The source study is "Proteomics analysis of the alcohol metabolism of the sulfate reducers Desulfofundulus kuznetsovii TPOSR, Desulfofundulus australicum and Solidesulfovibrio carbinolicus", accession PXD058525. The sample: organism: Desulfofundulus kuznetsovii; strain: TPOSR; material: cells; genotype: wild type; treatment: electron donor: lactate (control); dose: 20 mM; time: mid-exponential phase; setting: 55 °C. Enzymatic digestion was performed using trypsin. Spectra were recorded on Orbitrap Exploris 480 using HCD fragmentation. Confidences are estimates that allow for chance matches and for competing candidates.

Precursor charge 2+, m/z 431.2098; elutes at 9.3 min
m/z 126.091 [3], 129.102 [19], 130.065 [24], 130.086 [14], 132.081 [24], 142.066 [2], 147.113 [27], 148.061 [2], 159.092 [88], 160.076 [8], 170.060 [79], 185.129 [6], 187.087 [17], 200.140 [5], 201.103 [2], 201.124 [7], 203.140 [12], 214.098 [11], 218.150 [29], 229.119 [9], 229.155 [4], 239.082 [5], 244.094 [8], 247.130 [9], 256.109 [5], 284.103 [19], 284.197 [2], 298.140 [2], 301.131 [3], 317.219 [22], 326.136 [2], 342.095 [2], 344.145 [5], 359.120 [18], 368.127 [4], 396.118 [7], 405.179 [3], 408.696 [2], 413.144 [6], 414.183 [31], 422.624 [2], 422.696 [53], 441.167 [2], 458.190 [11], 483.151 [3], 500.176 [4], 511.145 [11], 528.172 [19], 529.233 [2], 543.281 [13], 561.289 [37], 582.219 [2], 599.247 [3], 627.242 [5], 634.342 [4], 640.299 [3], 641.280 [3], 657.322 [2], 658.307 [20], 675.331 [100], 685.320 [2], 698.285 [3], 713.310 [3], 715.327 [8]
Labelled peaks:
147.11,y(1)
218.15,y(2)
317.22,y(3)
561.29,y(5)
675.33,y(6)
301.13,b(2)
129.10,y(1)-H2O
130.09,y(1)-NH3
200.14,y(2)-H2O
201.12,y(2)-NH3
543.28,y(5)-H2O
657.32,y(6)-H2O
658.31,y(6)-NH3
284.10,b(2)-NH3
413.14,b(3)-NH3
528.17,b(4)-NH3
627.24,b(5)-NH3
698.29,b(6)-NH3
422.70,parent-NH3^2+
244.09,int NE
326.14,int EDV-H2O
344.15,int EDV
359.12,int NED
458.19,int NEDV
159.09,W immonium
Peptide call: WNEDVAK
Certainty: 99%
PTMs: none
Calculated mass: 860.4028 Da
Share of listed intensity explained: 62%
Bond coverage: 5 of 6
Observed mass: 860.405 Da